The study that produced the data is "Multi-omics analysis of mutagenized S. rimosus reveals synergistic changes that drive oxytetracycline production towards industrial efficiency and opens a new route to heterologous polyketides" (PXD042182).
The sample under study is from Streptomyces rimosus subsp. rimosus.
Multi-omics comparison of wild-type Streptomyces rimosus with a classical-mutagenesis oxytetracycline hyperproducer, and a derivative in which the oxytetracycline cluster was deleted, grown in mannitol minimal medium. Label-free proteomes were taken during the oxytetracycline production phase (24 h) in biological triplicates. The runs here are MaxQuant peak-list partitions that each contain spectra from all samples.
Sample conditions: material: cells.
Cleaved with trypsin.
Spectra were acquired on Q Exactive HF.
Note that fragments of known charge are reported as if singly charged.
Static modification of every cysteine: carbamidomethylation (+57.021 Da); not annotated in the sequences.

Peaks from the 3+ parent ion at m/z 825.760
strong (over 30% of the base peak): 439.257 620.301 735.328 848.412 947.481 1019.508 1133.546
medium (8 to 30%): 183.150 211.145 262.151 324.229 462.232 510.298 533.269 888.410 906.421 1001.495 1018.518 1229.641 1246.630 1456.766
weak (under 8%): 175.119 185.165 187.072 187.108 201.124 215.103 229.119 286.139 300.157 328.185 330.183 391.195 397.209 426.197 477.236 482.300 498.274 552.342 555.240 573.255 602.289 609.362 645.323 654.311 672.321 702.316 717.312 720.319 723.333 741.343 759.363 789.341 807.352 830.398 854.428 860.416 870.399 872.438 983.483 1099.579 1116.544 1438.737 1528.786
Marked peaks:
y1	175.119
internal IP-CO	183.150
internal EG	187.072
internal SV	187.108
internal SL	201.124
internal IP	211.145
internal LD	229.119
y2	262.151
internal DAV	286.139
internal LEG	300.157
internal IPL	324.229
internal VID	328.185
b3-H2O	330.183
y3	391.195
internal PLLD	439.257
y4	462.232
b4	477.236
y5	533.269
y6-H2O	602.289
internal PLLDAV	609.362
y6	620.301
b7-H2O	702.316
y7-H2O	717.312
b7	720.319
y7	735.328
b8-H2O	789.341
b8	807.352
y8-H2O	830.398
y8	848.412
b9-H2O	888.410
b9	906.421
y9	947.481
b10-H2O	1001.495
y10	1018.518
b10	1019.508
y11	1133.546
b12	1229.641
y12	1246.630
y14	1456.766
b15	1528.786
Interpretation: FSLEGGESVIPLLDAVIDSAAESR
Certainty: 0.99
Molecular formula: C108H175N27O39 | Calculated mass: 2474.2540 Da | Protein match: Multifunctional 2-oxoglutarate metabolism enzyme (kgd, A0ABY3YYC2) | Residues: 569-592 | Species: Streptomyces rimosus | Stretches of unproven order: F1-E4, G5-E7, P11-L12